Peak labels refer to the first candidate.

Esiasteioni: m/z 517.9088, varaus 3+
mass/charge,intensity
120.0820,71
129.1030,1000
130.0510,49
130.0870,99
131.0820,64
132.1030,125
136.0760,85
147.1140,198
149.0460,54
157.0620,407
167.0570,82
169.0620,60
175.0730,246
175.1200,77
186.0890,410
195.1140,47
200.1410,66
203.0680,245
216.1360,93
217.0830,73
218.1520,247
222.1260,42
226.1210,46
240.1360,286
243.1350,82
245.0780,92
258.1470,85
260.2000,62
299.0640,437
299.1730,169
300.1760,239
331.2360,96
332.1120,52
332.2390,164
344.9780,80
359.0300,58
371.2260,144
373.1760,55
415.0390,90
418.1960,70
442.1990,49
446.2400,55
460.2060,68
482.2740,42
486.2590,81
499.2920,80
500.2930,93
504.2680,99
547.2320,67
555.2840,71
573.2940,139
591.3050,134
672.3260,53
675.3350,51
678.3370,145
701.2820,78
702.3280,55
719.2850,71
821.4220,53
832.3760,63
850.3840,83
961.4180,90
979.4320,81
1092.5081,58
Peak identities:
132.1030 → y1
504.2680 → y4
591.3050 → y5
678.3370 → y6
850.3840 → y8
979.4320 → y9
1092.5081 → y10
675.3350 → y12++
203.0680 → b2
332.1120 → b3
460.2060 → b4
573.2940 → b5
702.3280 → b6
961.4180 → b9
243.1350 → y2-H2O
486.2590 → y4-H2O
832.3760 → y8-H2O
442.1990 → b4-H2O
555.2840 → b5-H2O
175.0730 → a2
373.1760 → int(DEK)
418.1960 → int(DSSK)
Best candidate: SDEKIEGDSSKDEL, almost certain
Elemental formula: C62H102N16O30; Monoisotopic mass: 1550.6948 Da; Error: +6.3 ppm; Species: Arabidopsis thaliana

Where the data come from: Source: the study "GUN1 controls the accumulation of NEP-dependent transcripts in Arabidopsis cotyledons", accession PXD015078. Species of origin: Arabidopsis thaliana. Recorded for this sample: strain: Col-0; genotype: wild type; material: seedlings (cotyledons); treatment: lincomycin; time: 6 days after sowing; extract: soluble protein fraction. The protease here was trypsin. Instrument for these spectra: Q Exactive.